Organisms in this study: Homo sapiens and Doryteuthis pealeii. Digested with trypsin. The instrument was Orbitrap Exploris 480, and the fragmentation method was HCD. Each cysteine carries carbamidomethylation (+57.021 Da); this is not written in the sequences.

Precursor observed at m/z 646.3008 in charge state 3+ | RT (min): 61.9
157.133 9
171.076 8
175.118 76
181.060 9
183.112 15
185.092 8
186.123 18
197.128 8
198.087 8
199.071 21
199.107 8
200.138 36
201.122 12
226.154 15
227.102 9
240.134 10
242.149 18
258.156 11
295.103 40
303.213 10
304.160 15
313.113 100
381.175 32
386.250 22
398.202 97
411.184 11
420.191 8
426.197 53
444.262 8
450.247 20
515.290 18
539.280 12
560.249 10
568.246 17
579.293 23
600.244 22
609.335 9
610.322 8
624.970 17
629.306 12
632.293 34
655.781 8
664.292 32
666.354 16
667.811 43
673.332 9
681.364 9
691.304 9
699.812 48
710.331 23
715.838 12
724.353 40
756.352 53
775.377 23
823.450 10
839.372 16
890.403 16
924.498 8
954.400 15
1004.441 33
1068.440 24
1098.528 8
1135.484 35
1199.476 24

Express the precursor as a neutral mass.
1935.881 Da [(m/z − 1.00728) × 3].

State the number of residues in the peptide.
Residues: 16.

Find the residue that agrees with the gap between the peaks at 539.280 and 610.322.
The two peaks differ by 71.042; this matches alanine (A), residue mass 71.037.

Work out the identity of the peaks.
175.12 [y1 +R] | 450.25 [y3 +KM(+15.99)] | 579.29 [y4 +E] | 710.33 [y5 +M] | 839.37 [y6 +E] | 420.19 [y6^2+] | 954.40 [y7 +D] | 1068.44 [y8 +N] | 1199.48 [y9 +M] | 600.24 [y9^2+] | 664.29 [y10^2+ +K] | 699.81 [y11^2+ +A] | 756.35 [y12^2+ +L] | 199.07 [b2 +(-17.03)-QS] | 313.11 [b3 +N] | 426.20 [b4 +I] | 539.28 [b5 +L] | 610.32 [b6 +A] | 1098.53 [b10] | 258.16 [y2-CH4SO] | 386.25 [y3-CH4SO] | 515.29 [y4-CH4SO] | 775.38 [y6-CH4SO] | 411.18 [y6-H2O^2+] | 890.40 [y7-CH4SO] | 1004.44 [y8-CH4SO] | 1135.48 [y9-CH4SO] | 568.25 [y9-CH4SO^2+] | 632.29 [y10-CH4SO^2+] | 655.78 [y10-NH3^2+] | 667.81 [y11-CH4SO^2+] | 691.30 [y11-NH3^2+] | 724.35 [y12-CH4SO^2+] | 181.06 [b2-H2O] | 295.10 [b3-H2O] | 171.08 [a2] | 398.20 [a4] | 624.97 [prec-CH4SO^3+] | 200.14 [int AK] | 444.26 [int LAKM]

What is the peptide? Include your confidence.
(-17.03)-QSNILAKMNDEMEKM(+15.99)R (firm, 99%)

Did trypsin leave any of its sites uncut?
Count: 2. Location: after K7 and K14.

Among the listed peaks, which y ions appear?
y1, y3, y4, y5, y6, y7, y8, y9, y10, y11 and y12.